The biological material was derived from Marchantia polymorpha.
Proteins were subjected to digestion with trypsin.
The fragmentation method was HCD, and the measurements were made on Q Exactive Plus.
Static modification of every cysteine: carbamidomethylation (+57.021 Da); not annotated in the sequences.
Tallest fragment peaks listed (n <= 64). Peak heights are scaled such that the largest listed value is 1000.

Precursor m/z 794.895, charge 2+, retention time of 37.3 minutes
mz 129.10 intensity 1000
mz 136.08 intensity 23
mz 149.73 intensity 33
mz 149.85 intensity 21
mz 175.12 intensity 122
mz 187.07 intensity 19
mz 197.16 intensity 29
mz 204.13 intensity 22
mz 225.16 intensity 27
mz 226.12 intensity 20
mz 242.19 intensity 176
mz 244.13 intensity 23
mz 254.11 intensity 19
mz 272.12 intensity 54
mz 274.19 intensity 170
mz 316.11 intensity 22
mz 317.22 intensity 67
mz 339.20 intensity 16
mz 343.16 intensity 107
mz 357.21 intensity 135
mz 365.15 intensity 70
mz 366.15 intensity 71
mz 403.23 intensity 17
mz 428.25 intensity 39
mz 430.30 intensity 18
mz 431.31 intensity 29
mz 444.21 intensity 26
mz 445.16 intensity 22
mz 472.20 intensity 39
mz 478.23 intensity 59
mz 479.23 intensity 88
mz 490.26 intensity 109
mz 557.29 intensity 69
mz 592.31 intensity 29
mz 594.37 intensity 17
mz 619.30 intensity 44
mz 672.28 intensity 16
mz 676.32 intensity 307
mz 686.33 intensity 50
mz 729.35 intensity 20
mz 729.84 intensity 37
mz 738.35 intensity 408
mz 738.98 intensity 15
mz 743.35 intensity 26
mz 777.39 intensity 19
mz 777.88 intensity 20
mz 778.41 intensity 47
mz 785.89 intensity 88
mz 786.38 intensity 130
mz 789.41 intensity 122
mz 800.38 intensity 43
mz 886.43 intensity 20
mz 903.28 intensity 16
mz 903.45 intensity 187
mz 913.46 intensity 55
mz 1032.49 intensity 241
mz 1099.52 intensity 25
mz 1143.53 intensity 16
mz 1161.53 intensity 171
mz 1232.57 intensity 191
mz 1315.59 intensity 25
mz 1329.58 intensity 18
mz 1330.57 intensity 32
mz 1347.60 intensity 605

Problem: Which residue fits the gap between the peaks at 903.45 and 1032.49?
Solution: The observed gap, 129.04, agrees with the residue mass of glutamate (E), 129.04.

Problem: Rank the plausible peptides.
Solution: IKDAEENLGESEVR
Confidence: 99%

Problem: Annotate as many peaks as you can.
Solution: y1 (175.12) | y2 (274.19) | y3 (403.23) | y4 (490.26) | y5 (619.30) | y6 (676.32) | y7 (789.41) | y8 (903.45) | y9 (1032.49) | y10 (1161.53) | y11 (1232.57) | y12 (1347.60) | y13++ (738.35) | b2 (242.19) | b3 (357.21) | b4 (428.25) | b5 (557.29) | b6 (686.33) | b7 (800.38) | b8 (913.46) | b10 (1099.52) | b12 (1315.59) | y10-H2O (1143.53) | y12-H2O (1329.58) | y12-NH3 (1330.57) | y13-H2O++ (729.35) | y13-NH3++ (729.84) | b2-NH3 (225.16) | b3-H2O (339.20) | precursor-H2O++ (785.89) | precursor-NH3++ (786.38) | int(DA) (187.07) | int(KD) (244.13) | int(DAE) (316.11) | int(KDAE) (444.21) | int(DAEE) (445.16)

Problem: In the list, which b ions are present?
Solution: b2, b3, b4, b5, b6, b7, b8, b10 and b12.

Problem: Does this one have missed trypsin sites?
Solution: Uncut after K2; total 1.

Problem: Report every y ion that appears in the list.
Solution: y1, y2, y3, y4, y5, y6, y7, y8, y9, y10, y11, y12 and y13.